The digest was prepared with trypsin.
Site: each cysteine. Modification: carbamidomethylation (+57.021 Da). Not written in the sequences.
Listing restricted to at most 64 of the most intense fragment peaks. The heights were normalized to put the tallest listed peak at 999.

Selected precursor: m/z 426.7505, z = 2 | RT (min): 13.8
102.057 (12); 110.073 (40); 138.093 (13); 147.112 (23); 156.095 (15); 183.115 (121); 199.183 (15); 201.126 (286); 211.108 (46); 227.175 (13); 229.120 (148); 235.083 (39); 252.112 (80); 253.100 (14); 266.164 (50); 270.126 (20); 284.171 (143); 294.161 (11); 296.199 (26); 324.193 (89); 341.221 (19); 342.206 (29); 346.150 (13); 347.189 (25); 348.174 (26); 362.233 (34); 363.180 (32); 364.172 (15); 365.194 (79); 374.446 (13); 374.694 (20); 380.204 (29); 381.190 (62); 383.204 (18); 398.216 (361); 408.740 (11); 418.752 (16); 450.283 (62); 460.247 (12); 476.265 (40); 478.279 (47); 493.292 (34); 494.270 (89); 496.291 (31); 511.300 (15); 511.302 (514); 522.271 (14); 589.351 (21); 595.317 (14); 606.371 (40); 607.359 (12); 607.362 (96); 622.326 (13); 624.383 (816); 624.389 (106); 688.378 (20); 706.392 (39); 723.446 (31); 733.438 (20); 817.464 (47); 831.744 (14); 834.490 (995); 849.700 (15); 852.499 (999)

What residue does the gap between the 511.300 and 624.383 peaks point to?
The two peaks differ by 113.083; this matches leucine or isoleucine (L/I), residue mass 113.084.

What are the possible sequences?
EVLLNHK - 99%

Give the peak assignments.
110.073  H immonium
147.112  y1
201.126  a2
211.108  b2-H2O
229.120  b2
266.164  y2-H2O
284.171  y2
324.193  b3-H2O
341.221  int LLN
342.206  b3
362.233  y6^2
365.194  int LNH
380.204  y3-H2O
381.190  y3-NH3
398.216  y3
478.279  int LLNH
493.292  y4-H2O
494.270  y4-NH3
511.300  y4
607.359  y5-NH3
624.383  y5
688.378  b6-H2O
706.392  b6
723.446  y6
852.499  parent

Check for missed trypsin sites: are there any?
No missed cleavages.

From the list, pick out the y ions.
y1, y2, y3, y4, y5 and y6.

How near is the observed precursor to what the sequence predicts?
The theoretical value, m/z 426.7505, yields a relative error of -0.1 ppm.